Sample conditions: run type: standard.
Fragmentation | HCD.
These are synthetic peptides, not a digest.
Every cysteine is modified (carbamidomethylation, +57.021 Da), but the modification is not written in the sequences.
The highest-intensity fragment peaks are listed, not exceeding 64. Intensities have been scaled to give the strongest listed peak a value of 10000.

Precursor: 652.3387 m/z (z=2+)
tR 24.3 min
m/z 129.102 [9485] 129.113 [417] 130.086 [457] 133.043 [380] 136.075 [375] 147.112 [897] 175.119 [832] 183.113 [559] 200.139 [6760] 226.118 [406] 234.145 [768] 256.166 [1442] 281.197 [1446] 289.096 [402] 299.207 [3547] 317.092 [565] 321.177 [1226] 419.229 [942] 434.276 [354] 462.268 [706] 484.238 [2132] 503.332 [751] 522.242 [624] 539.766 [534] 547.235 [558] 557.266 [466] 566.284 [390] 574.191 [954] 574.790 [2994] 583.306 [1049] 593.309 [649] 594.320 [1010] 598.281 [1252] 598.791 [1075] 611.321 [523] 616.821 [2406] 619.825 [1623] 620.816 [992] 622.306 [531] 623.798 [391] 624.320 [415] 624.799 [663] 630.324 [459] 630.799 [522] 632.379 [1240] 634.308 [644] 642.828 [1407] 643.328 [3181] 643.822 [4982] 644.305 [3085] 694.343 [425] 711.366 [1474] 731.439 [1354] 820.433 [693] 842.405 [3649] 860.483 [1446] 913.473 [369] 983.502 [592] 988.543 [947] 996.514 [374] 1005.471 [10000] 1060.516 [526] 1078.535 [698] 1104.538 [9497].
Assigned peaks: y1-H2O (129.102); y1-NH3 (130.086); Imm-Y (136.075); y1 (147.112); b2-NH3 (183.113); b2 (200.139); y2 (234.145); b3-H2O (281.197); b3 (299.207); y3 (321.177); a4 (434.276); b4 (462.268); y4 (484.238); y5-NH3 (566.284); y5 (583.306); b5 (593.309); y10++ (616.821); prec-H2O++ (643.328); prec-NH3++ (643.822); y6-NH3 (694.343); y6 (711.366); b7 (820.433); y7 (842.405); b8 (983.502); y8 (1005.471); y9 (1104.538)
Sequence: AKVYMQVYSSK (0.99)
Matched intensity: 67%; Residues whose order the peaks leave open: none